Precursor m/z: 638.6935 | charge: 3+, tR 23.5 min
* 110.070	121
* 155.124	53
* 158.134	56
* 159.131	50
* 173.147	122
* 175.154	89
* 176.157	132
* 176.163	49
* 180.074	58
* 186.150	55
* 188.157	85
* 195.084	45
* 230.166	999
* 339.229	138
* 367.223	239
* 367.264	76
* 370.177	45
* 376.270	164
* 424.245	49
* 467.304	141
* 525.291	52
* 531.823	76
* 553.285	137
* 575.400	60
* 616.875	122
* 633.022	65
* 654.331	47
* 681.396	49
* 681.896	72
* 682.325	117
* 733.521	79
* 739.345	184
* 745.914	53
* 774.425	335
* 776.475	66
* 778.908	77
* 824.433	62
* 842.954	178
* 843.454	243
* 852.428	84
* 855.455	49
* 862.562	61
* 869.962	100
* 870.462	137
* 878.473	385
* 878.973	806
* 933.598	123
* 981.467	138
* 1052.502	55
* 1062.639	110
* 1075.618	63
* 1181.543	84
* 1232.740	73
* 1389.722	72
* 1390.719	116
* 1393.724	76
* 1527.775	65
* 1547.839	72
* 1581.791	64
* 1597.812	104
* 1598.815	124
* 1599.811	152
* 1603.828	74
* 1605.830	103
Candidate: [TMT6plex]-HGEEGIEAEK[TMT6plex]K[TMT6plex], 0.99
Mods: a TMT 6/10/11-plex tag on the N-terminus, a TMT 6/10/11-plex tag on K10 and a TMT 6/10/11-plex tag on K11
Molecular formula: C75[13C]12H143N18[15N]3O26
Calculated monoisotopic mass: 1913.0827 Da
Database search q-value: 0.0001
Protein: Damage-control phosphatase ARMT1 (Armt1, A6H630)
Protein positions: 47-57
Protein's organism: Mus musculus
Observed mass: 1913.059 Da
Order taken from the database: none
Peak assignments: y1 = 376.270; y2 = 733.521; y2²⁺ = 367.264; y3 = 862.562; y4 = 933.598; y4²⁺ = 467.304; y5 = 1062.639; y5²⁺ = 531.823; y7 = 1232.740; y7²⁺ = 616.875; y8²⁺ = 681.396; y9²⁺ = 745.914; y10 = 1547.839; y10²⁺ = 774.425; b1 = 367.223; b2 = 424.245; b3 = 553.285; b4 = 682.325; b5 = 739.345; b5²⁺ = 370.177; b6 = 852.428; b7 = 981.467; b8 = 1052.502; b9 = 1181.543; a1 = 339.229; a3 = 525.291; a4 = 654.331; a6 = 824.433; imm(H) = 110.070; tag ion = 230.166; y8²⁺+i = 681.896

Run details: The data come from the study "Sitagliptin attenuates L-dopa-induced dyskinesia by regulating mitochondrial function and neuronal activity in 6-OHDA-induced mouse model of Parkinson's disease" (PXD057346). The sample under study is from Mus musculus. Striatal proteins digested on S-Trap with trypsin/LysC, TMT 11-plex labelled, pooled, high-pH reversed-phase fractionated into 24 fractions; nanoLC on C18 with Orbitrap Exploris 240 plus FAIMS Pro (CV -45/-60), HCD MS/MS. Protein digestion was performed with trypsin. Fragmentation: HCD; instrument: Orbitrap Exploris 240.